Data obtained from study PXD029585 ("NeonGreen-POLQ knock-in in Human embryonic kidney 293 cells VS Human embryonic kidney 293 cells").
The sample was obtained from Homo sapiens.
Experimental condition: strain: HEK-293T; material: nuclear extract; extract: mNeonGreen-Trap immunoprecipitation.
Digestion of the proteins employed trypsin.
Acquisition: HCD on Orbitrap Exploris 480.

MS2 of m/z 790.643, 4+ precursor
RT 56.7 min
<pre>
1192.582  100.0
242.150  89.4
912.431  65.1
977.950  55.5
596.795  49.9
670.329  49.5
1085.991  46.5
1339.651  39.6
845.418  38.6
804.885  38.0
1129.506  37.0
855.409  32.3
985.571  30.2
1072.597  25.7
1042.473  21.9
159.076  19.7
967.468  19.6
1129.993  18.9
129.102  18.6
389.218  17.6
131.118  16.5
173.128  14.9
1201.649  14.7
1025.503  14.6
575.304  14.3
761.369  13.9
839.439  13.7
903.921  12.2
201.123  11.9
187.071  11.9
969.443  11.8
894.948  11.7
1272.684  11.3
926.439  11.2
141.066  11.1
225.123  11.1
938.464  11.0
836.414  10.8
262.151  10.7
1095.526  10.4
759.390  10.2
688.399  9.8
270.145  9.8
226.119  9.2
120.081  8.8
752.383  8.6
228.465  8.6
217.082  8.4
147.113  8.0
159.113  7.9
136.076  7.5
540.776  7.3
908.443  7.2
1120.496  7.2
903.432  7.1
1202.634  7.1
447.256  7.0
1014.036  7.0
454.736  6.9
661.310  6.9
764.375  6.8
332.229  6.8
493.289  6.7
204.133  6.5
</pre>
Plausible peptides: {"GEPFASHSLVSATSVGDSGTAESPSLLQDKGK": "99%"}
Molecular formula: C134H215N37O51 | Source protein: RNA-binding protein 41 (RBM41, Q96IZ5) | Taxon: Homo sapiens | Precursor neutral mass: 3158.543 Da
Annotated peaks: y1 = 147.113; y2 = 204.133; y3 = 332.229; y4 = 447.256; y5 = 575.304; y6 = 688.399; y9 = 985.571; y9(2+) = 493.289; y10 = 1072.597; y11 = 1201.649; y12 = 1272.684; y15(2+) = 759.390; y17(2+) = 845.418; y18(2+) = 894.948; y19(2+) = 938.464; b2 = 187.071; b9 = 926.439; b10 = 1025.503; b16(2+) = 764.375; y1-18 = 129.102; y17-18(2+) = 836.414; a2 = 159.076; imm F = 120.081
Probable second peptide in the scan: LQFPQSQAEYIEK (2+, m/z 790.90): b2 = 242.150; b3 = 389.218; y6 = 752.383; y8 = 967.468; y9 = 1095.526; y10 = 1192.582; y11 = 1339.651